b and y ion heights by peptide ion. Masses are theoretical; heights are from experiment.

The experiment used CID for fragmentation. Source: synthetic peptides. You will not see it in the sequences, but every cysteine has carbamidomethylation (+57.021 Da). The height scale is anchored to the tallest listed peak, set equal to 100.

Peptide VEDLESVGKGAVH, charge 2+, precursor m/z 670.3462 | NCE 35
229.118 14 <b2>, 255.145 10 <y2>, 326.182 3 <y3>, 334.198 1 <y7 2+>, 344.145 36 <b3>, 377.714 3 <y8 2+>
383.204 23 <y4>, 442.235 20 <y9 2+>, 457.229 9 <b4>, 479.248 3 <b9 2+>, 498.777 28 <y10 2+>, 507.759 6 <b10 2+>
511.299 16 <y5>, 543.277 9 <b11 2+>, 556.291 68 <y11 2+>, 568.320 81 <y6>, 586.272 17 <b5>, 592.812 9 <b12 2+>
620.812 41 <y12 2+>, 673.304 2 <b6>, 754.421 100 <y8>, 772.372 21 <b7>, 829.394 12 <b8>, 883.463 61 <y9>
957.489 9 <b9>, 996.547 12 <y10>, 1014.510 6 <b10>, 1085.547 19 <b11>, 1111.574 21 <y11>, 1184.616 78 <b12>

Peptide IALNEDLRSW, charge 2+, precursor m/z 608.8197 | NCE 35
185.128 11 <b2>, 205.097 9 <y1>, 292.129 32 <y2>, 298.213 11 <b3>, 412.255 9 <b4>, 448.230 55 <y3>
460.217 4 <y7 2+>, 463.259 4 <b8 2+>, 506.775 12 <b9 2+>, 516.759 100 <y8 2+>, 541.298 11 <b5>, 552.278 11 <y9 2+>
561.314 36 <y4>, 656.325 17 <b6>, 676.341 61 <y5>, 769.409 11 <b7>, 805.384 48 <y6>, 919.427 87 <y7>
925.510 60 <b8>, 1012.542 25 <b9>, 1032.511 57 <y8>, 1103.548 14 <y9>

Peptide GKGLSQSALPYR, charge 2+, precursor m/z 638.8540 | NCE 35
186.124 3 <b2>, 243.145 2 <b3>, 338.182 6 <y2>, 356.229 8 <b4>, 435.235 100 <y3>, 443.261 5 <b5>
461.243 2 <y8 2+>, 546.296 2 <y10 2+>, 548.319 33 <y4>, 551.798 2 <b11 2+>, 571.320 10 <b6>, 610.343 8 <y11 2+>
619.356 27 <y5>, 658.352 6 <b7>, 706.388 43 <y6>, 729.389 13 <b8>, 834.447 25 <y7>, 842.473 56 <b9>
921.479 72 <y8>, 939.526 2 <b10>, 1034.563 11 <y9>, 1091.584 56 <y10>, 1102.589 8 <b11>